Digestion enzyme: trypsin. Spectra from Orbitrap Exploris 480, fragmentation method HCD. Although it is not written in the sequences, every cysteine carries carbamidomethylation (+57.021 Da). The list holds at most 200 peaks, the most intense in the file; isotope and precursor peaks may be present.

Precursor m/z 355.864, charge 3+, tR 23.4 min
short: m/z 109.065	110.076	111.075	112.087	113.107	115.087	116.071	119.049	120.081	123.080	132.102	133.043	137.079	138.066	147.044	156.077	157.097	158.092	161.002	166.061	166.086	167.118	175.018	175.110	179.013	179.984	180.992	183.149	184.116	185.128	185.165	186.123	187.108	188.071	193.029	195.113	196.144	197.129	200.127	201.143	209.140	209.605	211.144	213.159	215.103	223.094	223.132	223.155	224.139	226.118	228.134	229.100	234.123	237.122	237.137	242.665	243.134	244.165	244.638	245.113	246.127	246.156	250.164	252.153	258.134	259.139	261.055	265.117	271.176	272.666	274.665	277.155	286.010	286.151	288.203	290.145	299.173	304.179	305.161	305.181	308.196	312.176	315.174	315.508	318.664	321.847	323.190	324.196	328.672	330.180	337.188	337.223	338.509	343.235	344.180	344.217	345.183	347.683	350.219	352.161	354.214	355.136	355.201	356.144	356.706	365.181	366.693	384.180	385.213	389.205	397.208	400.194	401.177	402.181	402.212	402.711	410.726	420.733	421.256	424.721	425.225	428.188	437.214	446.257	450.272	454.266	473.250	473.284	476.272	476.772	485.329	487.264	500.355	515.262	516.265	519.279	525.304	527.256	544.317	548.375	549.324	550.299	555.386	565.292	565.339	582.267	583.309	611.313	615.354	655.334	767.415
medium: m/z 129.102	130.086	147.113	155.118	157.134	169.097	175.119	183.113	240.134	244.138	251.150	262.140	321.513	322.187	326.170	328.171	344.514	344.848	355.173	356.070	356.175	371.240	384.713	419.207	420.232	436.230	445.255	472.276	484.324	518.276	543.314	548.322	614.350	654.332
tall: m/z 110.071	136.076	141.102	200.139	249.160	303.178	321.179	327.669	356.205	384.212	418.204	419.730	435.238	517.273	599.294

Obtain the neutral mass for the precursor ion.
Mass (neutral) 1064.570 Da, computed as (m/z − 1.00728) × 3.

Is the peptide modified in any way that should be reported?
The answer is no.

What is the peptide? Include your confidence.
NLALHVDGAR - 99%

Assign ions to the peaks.
110.071 imm. H | 111.075 imm. H 13C | 112.087 imm. R-NH3 | 158.092 y1-NH3+ | 175.119 y1+ | 200.139 a2+ | 201.143 a2+ 13C | 209.605 y4++ | 228.134 b2+ | 246.156 y2+ | 271.176 a3+ | 286.151 y3-NH3+ | 299.173 b3+ | 303.178 y3+ | 304.179 y3+ 13C | 305.181 y3+ 13C2 | 318.664 y6-H2O++ | 322.187 internal ALH | 323.190 internal ALH 13C | 327.669 y6++ | 328.171 y6++ 13C | 328.672 y6++ 13C2 | 350.219 internal LHV | 352.161 internal HVD | 384.212 y7++ | 384.713 y7++ 13C | 385.213 y7++ 13C2 | 400.194 y4-H2O+ | 401.177 y4-NH3+ | 418.204 y4+ | 419.207 y4+ 13C | 419.730 y8++ | 420.232 y8++ 13C | 420.733 y8++ 13C2 | 421.256 internal ALHV | 476.272 y9++ | 476.772 y9++ 13C | 517.273 y5+ | 518.276 y5+ 13C | 519.279 y5+ 13C2 | 654.332 y6+ | 655.334 y6+ 13C | 767.415 y7+

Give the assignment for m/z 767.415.
The m/z 767.415 peak is y7+, meaning the last 7 residues (LHVDGAR), charge 1+.

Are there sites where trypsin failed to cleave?
Zero.